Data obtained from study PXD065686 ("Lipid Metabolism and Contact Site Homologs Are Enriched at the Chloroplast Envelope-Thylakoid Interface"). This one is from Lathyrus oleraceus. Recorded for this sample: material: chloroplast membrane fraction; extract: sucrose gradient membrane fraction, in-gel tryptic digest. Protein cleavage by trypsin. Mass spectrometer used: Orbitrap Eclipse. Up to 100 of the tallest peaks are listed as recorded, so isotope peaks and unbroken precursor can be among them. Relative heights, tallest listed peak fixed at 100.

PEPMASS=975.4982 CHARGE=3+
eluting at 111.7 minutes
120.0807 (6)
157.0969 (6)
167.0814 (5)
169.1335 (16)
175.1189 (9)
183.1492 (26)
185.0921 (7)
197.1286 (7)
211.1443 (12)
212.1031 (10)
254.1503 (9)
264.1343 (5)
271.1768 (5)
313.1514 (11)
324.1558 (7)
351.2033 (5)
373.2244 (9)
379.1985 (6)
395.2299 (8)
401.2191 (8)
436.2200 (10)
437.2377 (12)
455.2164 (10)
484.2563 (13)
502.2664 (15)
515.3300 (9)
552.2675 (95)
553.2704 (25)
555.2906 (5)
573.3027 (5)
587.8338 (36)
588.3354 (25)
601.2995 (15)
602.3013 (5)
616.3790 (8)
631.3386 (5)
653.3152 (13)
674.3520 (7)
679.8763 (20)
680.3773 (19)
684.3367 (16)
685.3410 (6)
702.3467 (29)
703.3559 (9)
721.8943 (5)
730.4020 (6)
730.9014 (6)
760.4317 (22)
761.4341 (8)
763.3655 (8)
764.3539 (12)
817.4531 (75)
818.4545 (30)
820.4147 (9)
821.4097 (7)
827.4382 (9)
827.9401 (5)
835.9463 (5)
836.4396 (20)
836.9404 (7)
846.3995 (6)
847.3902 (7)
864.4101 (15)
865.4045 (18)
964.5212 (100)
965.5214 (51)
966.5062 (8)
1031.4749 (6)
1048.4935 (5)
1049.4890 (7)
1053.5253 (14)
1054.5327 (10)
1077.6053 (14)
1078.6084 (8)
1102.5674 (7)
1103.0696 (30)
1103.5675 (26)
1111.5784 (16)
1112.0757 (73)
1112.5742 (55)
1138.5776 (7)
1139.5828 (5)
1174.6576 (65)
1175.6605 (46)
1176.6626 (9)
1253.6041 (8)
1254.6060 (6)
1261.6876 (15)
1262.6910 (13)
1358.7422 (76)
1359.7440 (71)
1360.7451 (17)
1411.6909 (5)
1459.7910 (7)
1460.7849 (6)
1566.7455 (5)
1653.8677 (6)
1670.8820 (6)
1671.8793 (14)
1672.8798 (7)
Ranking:
1) EAPVGFTPPELDPN(deam)TPSPIFGGSTGGLLR	90%
PTMs: deamidation on N14 | Calculated mass: 2923.4604 Da | Precursor mass error: +4.2 ppm | Share of listed intensity explained: 85% | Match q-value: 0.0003 | Protein's organism: Pisum sativum | Residues whose order the peaks leave open: E1-F6, P8-L11, P13-N14, G22-S23, G25-L28
Ions assigned: 175.1189 is y1, 515.3300 is y5, 616.3790 is y6, 760.4317 is y8, 817.4531 is y9, 964.5212 is y10, 1077.6053 is y11, 1174.6576 is y12, 587.8338 is y12++, 1261.6876 is y13, 1358.7422 is y14, 679.8763 is y14++, 1459.7910 is y15, 730.4020 is y15++, 1671.8793 is y17, 836.4396 is y17++, 1112.0757 is y22++, 601.2995 is b6, 702.3467 is b7, 1138.5776 is b11, 1253.6041 is b12, 1566.7455 is b15, 271.1768 is y2-NH3, 1653.8677 is y17-H2O, 827.4382 is y17-H2O++, 1103.0696 is y22-H2O++, 379.1985 is b4-H2O, 436.2200 is b5-H2O, 684.3367 is b7-H2O, 573.3027 is a6, 674.3520 is a7, 157.0969 is VG internal, 167.0814 is PS-H2O internal, 169.1335 is PV-CO internal, 183.1492 is PI-CO internal, 185.0921 is PS internal, 197.1286 is PV internal, 211.1443 is PI internal, 254.1503 is PVG internal, 324.1558 is PPE internal, 395.2299 is PSPI internal, 401.2191 is PVGF internal, 437.2377 is PPEL internal, 455.2164 is PELD internal, 502.2664 is PVGFT internal, 552.2675 is PPELD internal, 120.0807 is F immonium, 553.2704 is PPELD internal M+1, 588.3354 is y12++ M+1, 602.3013 is b6 M+1, 680.3773 is y14++ M+1, 685.3410 is b7-H2O M+1, 703.3559 is b7 M+1, 730.9014 is y15++ M+1, 761.4341 is y8 M+1, 818.4545 is y9 M+1, 827.9401 is y17-H2O++ M+1, 836.9404 is y17++ M+1, 965.5214 is y10 M+1, 1078.6084 is y11 M+1, 1103.5675 is y22-H2O++ M+1, 1112.5742 is y22++ M+1, 1139.5828 is b11 M+1, 1175.6605 is y12 M+1, 1176.6626 is y12 M+2, 1254.6060 is b12 M+1, 1262.6910 is y13 M+1, 1359.7440 is y14 M+1, 1360.7451 is y14 M+2, 1460.7849 is y15 M+1, 1672.8798 is y17 M+1